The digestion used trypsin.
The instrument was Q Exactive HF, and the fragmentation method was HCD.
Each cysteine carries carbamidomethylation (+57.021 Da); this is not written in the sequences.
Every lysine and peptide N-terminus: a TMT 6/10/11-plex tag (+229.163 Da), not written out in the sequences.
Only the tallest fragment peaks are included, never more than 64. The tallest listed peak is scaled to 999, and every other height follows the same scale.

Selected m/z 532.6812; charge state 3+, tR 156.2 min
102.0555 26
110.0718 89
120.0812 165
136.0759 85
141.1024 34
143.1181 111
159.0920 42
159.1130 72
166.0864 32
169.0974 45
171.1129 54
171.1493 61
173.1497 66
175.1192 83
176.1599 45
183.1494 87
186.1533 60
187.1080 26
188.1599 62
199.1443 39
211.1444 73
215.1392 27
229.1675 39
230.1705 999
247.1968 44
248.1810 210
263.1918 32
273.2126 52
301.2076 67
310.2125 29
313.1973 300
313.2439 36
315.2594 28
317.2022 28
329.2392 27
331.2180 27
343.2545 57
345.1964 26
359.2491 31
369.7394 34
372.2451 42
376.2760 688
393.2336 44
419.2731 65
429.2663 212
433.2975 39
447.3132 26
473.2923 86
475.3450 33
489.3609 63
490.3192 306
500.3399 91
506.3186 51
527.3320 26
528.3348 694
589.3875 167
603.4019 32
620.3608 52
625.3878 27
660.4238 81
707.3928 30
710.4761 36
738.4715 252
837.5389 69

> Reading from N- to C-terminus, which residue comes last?
K = lysine.

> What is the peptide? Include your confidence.
AAGVPIVVAVNK
Certainty: high, 99%

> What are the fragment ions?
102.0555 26 ?
110.0718 89 ?
120.0812 165 ?
136.0759 85 ?
141.1024 34 ?
143.1181 111 internal VA-CO
159.0920 42 ?
159.1130 72 ?
166.0864 32 ?
169.0974 45 ?
171.1129 54 internal VA
171.1493 61 internal VV-CO
173.1497 66 ?
175.1192 83 ?
176.1599 45 ?
183.1494 87 internal PI-CO
186.1533 60 ?
187.1080 26 ?
188.1599 62 ?
199.1443 39 internal VV
211.1444 73 internal PI
215.1392 27 ?
229.1675 39 ?
230.1705 999 cleaved tag
247.1968 44 ?
248.1810 210 ?
263.1918 32 ?
273.2126 52 a1+
301.2076 67 b1+
310.2125 29 internal VPI
313.1973 300 ?
313.2439 36 ?
315.2594 28 ?
317.2022 28 ?
329.2392 27 ?
331.2180 27 ?
343.2545 57 ?
345.1964 26 ?
359.2491 31 y1-NH3+
369.7394 34 ?
372.2451 42 b2+
376.2760 688 y1+
393.2336 44 ?
419.2731 65 ?
429.2663 212 b3+
433.2975 39 ?
447.3132 26 ?
473.2923 86 y2-NH3+
475.3450 33 ?
489.3609 63 ?
490.3192 306 y2+
500.3399 91 a4+
506.3186 51 ?
527.3320 26 ?
528.3348 694 b4+
589.3875 167 y3+
603.4019 32 ?
620.3608 52 ?
625.3878 27 b5+
660.4238 81 y4+
707.3928 30 ?
710.4761 36 a6+
738.4715 252 b6+
837.5389 69 b7+

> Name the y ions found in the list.
y1, y2, y3 and y4.

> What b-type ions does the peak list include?
b1, b2, b3, b4, b5, b6 and b7.

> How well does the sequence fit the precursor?
From the calculated m/z, 532.6798, an error of +2.6 ppm follows.